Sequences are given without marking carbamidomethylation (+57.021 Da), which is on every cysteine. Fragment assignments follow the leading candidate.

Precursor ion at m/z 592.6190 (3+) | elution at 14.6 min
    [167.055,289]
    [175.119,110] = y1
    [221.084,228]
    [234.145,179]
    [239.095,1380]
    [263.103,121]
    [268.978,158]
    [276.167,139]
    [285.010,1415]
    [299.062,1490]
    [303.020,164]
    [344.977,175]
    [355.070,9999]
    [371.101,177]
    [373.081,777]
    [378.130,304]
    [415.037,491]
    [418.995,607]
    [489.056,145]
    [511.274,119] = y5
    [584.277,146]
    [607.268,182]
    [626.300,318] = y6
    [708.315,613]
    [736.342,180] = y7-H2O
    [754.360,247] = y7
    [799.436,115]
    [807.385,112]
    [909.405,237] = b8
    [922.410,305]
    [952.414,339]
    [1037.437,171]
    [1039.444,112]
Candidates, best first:
1. ALHDQSQELQDAAGHR [90%]
Mods: none | Elemental formula: C72H114N26O27 | Monoisotopic mass: 1774.8347 Da | Mass error: +0.3 ppm | Explained intensity: 6% | Bonds covered: 5 of 15 | Species: Homo sapiens | Observed mass: 1774.835 Da | Stretches of unproven order: A1-E8, A12-H15

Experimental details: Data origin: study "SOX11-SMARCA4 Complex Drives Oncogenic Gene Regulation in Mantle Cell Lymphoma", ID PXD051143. The sample derives from Homo sapiens. The digestion used trypsin. These are HCD spectra acquired on Orbitrap Fusion Lumos.